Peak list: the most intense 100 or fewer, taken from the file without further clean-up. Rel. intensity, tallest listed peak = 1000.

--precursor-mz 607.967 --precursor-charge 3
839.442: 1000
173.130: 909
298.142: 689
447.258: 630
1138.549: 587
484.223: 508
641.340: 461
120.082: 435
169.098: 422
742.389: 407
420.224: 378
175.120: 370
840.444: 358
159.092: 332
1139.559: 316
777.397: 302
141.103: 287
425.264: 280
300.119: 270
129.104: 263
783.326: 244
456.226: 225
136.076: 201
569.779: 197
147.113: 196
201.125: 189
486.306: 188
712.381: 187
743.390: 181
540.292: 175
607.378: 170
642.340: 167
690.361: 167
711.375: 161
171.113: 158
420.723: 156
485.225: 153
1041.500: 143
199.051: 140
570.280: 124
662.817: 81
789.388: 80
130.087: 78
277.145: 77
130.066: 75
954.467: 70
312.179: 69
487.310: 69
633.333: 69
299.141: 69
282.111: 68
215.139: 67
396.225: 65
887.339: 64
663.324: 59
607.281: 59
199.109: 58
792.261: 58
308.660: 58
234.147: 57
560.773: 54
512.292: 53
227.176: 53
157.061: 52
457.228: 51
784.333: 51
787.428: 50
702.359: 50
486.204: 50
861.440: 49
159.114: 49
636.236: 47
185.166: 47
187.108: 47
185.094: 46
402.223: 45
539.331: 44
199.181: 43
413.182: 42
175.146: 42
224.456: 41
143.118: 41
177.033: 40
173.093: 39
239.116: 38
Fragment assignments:
175.12: y1
312.18: y2
425.26: y3
540.29: y4
641.34: y5
742.39: y6
839.44: y7
420.22: y7(2+)
954.47: y8
1041.50: y9
1138.55: y10
569.78: y10(2+)
662.82: y11(2+)
201.13: b2
560.77: y10-18(2+)
173.13: a2
141.10: int(PA-28)
169.10: int(PA)
171.11: int(PT-28)
185.09: int(PS)
199.11: int(PT)
282.11: int(PSD-18)
298.14: int(PAE)
300.12: int(PSD)
413.18: int(EWP)
484.22: int(PAEW)
486.20: int(WPSD)
159.09: imm. W
420.72: y7(2+) 13C
485.23: int(PAEW) 13C
570.28: y10(2+) 13C
642.34: y5 13C
663.32: y11(2+) 13C
743.39: y6 13C
840.44: y7 13C
1139.56: y10 13C
Best match: SLPAEWPSDPTTDIHR, secure
Mods: none; Formula: C80H120N22O27; Share of listed intensity explained: 64%; Cleavages seen: 12 of 15; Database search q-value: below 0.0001; Stretches of unproven order: S1-L2, P3-E5

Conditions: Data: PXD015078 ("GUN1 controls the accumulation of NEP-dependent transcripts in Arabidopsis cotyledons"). Source species: Arabidopsis thaliana. Conditions of this sample: strain: Col-0; genotype: wild type; material: seedlings (cotyledons); treatment: lincomycin; time: 6 days after sowing; extract: soluble protein fraction. Protein digestion was performed with trypsin. Acquisition instrument: Q Exactive.